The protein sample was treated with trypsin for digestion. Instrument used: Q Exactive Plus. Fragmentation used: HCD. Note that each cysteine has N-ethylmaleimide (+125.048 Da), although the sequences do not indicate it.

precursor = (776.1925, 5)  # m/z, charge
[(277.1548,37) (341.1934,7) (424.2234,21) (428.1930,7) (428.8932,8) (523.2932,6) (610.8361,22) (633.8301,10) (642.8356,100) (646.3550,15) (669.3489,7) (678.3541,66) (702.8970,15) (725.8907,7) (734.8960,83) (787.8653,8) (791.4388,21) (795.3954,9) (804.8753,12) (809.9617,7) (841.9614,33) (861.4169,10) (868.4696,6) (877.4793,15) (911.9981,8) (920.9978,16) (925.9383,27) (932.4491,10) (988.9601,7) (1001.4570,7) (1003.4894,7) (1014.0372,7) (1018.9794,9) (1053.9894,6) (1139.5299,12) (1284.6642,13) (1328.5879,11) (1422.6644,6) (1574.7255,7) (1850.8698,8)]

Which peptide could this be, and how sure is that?
1) YLFVGEGQQRDEWLEWSATLLAPALAHHM(+15.99)AVGHK (firm, 99%)

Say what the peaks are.
  277.15 b2
  341.19 y3
  424.22 b3
  428.89 y12+++
  523.29 b4
  610.84 y12-CH4SO++
  642.84 y12++
  646.36 y13-CH4SO++
  678.35 y13++
  702.90 y14-CH4SO++
  734.90 y14++
  791.44 y15++
  795.40 y7
  804.88 b13++
  809.96 y16-CH4SO++
  841.96 y16++
  861.42 b14++
  868.47 y17-H2O++
  877.48 y17++
  912.00 y18-H2O++
  921.00 y18++
  925.94 b15++
  932.45 y8
  1003.49 y9
  1014.04 y19++
  1018.98 b16++
  1053.99 b17-NH3++
  1139.53 b19-H2O++
  1284.66 y12
  1422.66 b12
  1850.87 b15

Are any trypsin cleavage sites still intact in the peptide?
Total missed: 1 (after R10).